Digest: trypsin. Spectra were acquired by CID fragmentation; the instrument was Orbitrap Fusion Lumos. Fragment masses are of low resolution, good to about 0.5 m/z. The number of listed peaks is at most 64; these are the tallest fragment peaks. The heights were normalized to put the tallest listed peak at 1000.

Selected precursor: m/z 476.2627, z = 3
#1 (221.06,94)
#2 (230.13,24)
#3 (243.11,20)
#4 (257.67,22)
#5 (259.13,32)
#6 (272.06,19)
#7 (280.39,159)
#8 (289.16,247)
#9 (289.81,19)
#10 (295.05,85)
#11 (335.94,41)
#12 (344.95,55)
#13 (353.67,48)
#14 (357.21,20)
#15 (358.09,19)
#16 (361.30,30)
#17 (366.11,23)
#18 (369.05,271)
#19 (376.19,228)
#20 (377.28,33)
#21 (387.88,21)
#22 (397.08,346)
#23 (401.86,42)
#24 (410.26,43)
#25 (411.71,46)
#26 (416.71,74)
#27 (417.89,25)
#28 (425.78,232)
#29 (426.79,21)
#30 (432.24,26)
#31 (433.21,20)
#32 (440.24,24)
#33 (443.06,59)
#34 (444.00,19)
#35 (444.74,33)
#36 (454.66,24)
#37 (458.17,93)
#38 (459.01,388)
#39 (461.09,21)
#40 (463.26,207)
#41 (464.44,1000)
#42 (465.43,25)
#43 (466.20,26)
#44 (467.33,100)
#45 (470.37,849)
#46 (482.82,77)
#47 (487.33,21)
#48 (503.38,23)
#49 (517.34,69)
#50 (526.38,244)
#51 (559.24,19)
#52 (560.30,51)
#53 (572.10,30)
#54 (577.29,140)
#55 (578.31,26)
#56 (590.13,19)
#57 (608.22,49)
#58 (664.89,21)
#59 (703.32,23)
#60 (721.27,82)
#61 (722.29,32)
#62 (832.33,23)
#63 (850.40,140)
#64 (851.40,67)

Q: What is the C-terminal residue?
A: Lysine, K.

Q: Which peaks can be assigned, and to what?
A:
ion	m/z
y3^2	289.16
b6^2	361.30
b3	366.11
y1	376.19
y1 isotope	377.28
y5^2	410.26
b7^2	425.78
y2	463.26
prec-H2O^3	470.37
b8^2	482.82
b9^2	526.38
y3-NH3	560.30
y3	577.29
y3 isotope	578.31
b5	608.22
b6-H2O	703.32
b6	721.27
b6 isotope	722.29
b7-H2O	832.33
b7	850.40
b7 isotope	851.40

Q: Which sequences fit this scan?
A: EHVLELENSK[+229.1629] 99%

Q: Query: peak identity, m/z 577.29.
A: m/z 577.29 represents y3, namely the last 3 residues (NSK), charge 1+.